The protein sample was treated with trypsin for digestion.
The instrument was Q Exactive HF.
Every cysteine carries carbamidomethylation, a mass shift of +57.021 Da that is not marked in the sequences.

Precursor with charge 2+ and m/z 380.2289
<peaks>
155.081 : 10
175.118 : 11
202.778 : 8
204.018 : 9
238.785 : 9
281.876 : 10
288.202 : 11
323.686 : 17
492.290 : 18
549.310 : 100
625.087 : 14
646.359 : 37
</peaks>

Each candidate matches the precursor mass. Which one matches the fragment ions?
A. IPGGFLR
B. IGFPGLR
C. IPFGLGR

Answer: A, IPGGFLR. b and y ions that find a matching peak: 6 for A, 4 for B and 4 for C.

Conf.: high
Marked peaks:
| m/z | ion |
|---|---|
| 155.081 | PG internal |
| 175.118 | y1 |
| 288.202 | y2 |
| 323.686 | y6 2+ |
| 492.290 | y4 |
| 549.310 | y5 |
| 646.359 | y6 |